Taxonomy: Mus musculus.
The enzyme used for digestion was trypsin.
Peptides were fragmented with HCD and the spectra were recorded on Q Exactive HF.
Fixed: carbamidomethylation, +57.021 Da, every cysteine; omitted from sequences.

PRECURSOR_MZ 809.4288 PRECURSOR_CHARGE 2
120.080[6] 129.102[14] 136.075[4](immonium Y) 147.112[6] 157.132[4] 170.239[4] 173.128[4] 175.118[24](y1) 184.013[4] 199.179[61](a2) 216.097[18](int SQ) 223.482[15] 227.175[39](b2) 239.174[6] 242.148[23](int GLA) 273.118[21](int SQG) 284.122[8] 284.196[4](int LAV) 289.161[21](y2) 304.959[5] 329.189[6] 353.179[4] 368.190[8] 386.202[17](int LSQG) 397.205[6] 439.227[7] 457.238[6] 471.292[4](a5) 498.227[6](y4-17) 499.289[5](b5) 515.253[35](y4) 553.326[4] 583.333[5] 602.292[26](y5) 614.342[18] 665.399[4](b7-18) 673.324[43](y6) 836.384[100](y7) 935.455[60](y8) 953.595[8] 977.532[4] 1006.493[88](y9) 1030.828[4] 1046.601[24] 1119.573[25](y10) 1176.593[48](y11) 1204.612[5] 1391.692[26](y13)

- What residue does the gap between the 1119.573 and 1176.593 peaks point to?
  Delta = 57.020; match: glycine (G) (residue mass 57.021).

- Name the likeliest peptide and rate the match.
  LLSQGLAVYASPENR
Confidence in the match: high